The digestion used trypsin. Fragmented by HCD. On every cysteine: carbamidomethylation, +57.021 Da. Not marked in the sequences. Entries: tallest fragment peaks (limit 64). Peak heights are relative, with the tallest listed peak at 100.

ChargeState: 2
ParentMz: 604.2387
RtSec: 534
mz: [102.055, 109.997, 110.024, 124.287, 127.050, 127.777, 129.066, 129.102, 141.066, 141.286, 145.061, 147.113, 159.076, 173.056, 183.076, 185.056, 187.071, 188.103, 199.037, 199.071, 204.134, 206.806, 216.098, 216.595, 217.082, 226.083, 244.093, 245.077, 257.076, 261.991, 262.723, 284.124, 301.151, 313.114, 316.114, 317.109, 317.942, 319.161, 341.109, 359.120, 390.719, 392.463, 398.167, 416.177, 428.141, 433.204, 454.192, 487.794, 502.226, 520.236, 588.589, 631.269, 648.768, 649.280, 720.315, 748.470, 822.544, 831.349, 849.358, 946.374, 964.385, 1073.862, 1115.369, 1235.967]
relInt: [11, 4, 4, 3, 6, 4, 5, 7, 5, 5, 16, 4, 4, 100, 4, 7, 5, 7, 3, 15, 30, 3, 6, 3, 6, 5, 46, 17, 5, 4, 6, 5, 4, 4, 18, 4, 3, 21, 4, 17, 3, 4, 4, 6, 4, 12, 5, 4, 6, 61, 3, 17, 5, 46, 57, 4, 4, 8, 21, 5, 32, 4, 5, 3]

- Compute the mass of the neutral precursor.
  Take the m/z, subtract 1.00728, multiply what remains by 2, and you get 1206.463 Da.

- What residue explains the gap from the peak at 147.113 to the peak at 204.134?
  A difference of 57.021 is observed; it matches glycine (G), residue mass 57.021.

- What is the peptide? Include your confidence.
  DGADEAESNDGK, 0.99

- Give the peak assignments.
  imm(E) 102.055, int. GA 129.066, y1-H2O 129.102, a2 145.061, y1 147.113, int. AD-CO 159.076, b2 173.056, int. AD 187.071, int. ES-H2O 199.071, y2 204.134, a3 216.098, int. ES 217.082, b3-H2O 226.083, b3 244.093, int. DE 245.077, y3-H2O 301.151, int. ADE 316.114, int. SND 317.109, y3 319.161, b4-H2O 341.109, b4 359.120, y4-NH3 416.177, y4 433.204, y5-H2O 502.226, y5 520.236, y6-H2O 631.269, y6 649.280, y7 720.315, y8-H2O 831.349, y8 849.358, y9-H2O 946.374, y9 964.385

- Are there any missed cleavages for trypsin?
  None.

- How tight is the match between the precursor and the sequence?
  Referenced to the computed m/z of 604.2391, the error is -0.7 ppm.

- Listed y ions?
  y1, y2, y3, y4, y5, y6, y7, y8 and y9.

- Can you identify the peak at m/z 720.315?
  The peak at m/z 720.315 is the ion y7, which here means the last 7 residues (AESNDGK), charge 1+.